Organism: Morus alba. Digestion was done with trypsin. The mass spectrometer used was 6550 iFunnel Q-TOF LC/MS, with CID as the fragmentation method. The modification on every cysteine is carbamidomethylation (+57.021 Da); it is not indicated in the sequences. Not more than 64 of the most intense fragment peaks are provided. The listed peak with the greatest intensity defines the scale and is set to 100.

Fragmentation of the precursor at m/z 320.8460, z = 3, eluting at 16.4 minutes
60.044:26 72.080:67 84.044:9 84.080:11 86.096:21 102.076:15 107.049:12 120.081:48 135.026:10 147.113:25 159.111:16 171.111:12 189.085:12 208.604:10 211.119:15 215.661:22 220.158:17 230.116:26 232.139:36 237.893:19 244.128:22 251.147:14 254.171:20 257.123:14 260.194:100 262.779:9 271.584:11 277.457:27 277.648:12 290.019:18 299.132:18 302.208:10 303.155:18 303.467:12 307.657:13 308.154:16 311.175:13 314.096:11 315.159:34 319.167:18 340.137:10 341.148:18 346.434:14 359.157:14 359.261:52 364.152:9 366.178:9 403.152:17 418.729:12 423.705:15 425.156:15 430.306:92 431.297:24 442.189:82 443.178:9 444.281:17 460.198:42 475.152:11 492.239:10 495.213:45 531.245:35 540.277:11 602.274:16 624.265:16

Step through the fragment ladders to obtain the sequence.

The precursor at m/z 320.8460, charge 3+, has a neutral mass of 959.516 Da.

From the C-terminus, the y series, with water plus one proton (19.018) as its origin:
y1 147.113: +128.095 = K
y2 260.194: +113.081 = L/I
y3 359.261: +99.067 = V
y4 430.306: +71.045 = A
From the end of the y ladder to the whole peptide (MH+): 530.22 = unidentified residues

With a proton (1.007) as the starting point, the b ladder from the N-terminus reads:
b2 244.128: +243.121 = possibly D + K, or G + W, or R + S (order not shown)
b3 359.157: +115.029 = D
b4 460.198: +101.041 = T
b5 531.245: +71.047 = A
b6 602.274: +71.029 = A
Difference between MH+ less water and the last b ion: 340.24 = unidentified residues

Putting the steps together: {243.121}DTAAVLK. This is not a full sequence. Leu and Ile weigh the same, so both are written L.

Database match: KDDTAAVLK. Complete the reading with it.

KD accounts for the 243.121 gap (calc. 243.122).
Whole peptide: calculated 959.529 Da, measured 959.516.

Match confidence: 90%
Annotated peaks:
* 260.194 = y_2
* 430.306 = y_4
* 442.189 = b_4-H2O
* 72.080 = immonium V
* 359.261 = y_3
* 460.198 = b_4
* 531.245 = b_5
* 147.113 = y_1
* 244.128 = b_2
* 86.096 = immonium L/I
* 341.148 = b_3-H2O
* 602.274 = b_6
* 359.157 = b_3
* 257.123 = b_5-H2O++
* 171.111 = int AV
* 84.080 = immonium K-NH3
* 443.178 = b_4-NH3